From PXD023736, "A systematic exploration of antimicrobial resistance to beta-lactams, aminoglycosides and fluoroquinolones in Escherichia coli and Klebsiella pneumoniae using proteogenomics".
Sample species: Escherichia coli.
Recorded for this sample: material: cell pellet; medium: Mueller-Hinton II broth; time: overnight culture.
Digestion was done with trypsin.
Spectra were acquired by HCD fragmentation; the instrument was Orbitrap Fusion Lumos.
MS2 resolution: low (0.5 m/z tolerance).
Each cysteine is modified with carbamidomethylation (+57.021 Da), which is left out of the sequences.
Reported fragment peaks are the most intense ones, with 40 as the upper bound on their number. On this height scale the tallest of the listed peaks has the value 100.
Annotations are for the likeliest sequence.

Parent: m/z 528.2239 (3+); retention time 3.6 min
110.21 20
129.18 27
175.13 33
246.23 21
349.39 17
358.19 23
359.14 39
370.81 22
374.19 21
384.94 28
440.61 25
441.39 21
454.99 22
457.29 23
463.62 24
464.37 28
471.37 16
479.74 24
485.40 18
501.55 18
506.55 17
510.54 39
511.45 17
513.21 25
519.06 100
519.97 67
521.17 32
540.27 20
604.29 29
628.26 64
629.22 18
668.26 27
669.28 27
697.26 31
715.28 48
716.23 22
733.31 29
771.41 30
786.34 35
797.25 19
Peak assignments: y1 +R at 175.13; y2 +A at 246.23; y3 +Q at 374.19; y5 +M[+15.9949]M[+15.9949] at 668.26; y6 +E at 797.25; b3 +SRD at 359.14; b5 +PG at 513.21; b6 +D at 628.26; b7 +S at 715.28; b7^2+ at 358.19; b8 +A at 786.34; b12^2+ at 669.28; b7-18 at 697.26; b6 iso1 at 629.22; b7 iso1 at 716.23
Match: SRDPGDSAEM[+15.9949]M[+15.9949]QAR, probability 0.99
Mods: oxidation on M10 and oxidation on M11
Mass error: -0.8 ppm
Intensity explained: 39%
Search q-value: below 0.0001
Protein match: 23S rRNA (guanine(745)-N(1))-methyltransferase (rlmA, P36999)
Organism: Escherichia coli
Precursor neutral mass: 1581.650 Da
Order not fixed by the main ion series: S1-D3, P4-G5